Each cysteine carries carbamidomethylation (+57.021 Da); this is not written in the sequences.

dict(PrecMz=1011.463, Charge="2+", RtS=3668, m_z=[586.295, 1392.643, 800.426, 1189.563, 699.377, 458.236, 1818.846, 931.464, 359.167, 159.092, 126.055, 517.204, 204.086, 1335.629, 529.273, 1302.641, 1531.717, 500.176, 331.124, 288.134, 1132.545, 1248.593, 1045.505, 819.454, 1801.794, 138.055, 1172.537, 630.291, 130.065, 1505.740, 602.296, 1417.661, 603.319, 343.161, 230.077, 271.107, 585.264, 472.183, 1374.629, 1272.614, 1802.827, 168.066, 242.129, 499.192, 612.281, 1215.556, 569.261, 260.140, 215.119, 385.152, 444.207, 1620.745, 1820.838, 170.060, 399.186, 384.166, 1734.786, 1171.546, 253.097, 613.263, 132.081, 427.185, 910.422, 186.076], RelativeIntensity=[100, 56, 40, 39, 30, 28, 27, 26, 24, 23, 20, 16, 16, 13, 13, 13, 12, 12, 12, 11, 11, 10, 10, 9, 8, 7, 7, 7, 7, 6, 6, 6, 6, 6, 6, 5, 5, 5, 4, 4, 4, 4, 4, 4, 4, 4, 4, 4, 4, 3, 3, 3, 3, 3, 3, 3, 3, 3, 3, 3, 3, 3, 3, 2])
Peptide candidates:
* WTNDLGSNMTIGAVNSRGE - 0.90
Modifications: none
Chemical formula: C83H132N26O31S
Calculated monoisotopic mass: 2020.9273 Da
Explained intensity: 33%
Cleavages seen: 6 of 18
Source protein: Avidin (AVD, P02701)
Species: Gallus gallus
Peptide ends: one end was not made by the enzyme
Order taken from the database: W1-T2, N8-E19
Fragment annotation:
ion	m/z
Imm-W	159.092
a2	260.140
b2	288.134
internal-TND	331.124
internal-NDL	343.161
b3-H2O	384.166
b3-NH3	385.152
internal-TNDL	444.207
b4-H2O	499.192
b4-NH3	500.176
b4	517.204
a5	602.296
b5-H2O	612.281
b5-NH3	613.263
b5	630.291
b11-H2O	1215.556
y12	1248.593
y13	1335.629
y14-H2O	1374.629
y14	1392.643
y15	1505.740
y16	1620.745
y17	1734.786
y18-NH3	1818.846

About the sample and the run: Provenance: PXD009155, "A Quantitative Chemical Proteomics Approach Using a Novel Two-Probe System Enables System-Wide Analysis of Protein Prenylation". Organisms in this study: Homo sapiens and Mus musculus. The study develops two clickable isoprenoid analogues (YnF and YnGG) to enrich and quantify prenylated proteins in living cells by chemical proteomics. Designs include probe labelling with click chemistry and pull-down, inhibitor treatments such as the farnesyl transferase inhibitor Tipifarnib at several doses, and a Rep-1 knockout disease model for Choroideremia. For digestion, trypsin was used. Measured on Q Exactive.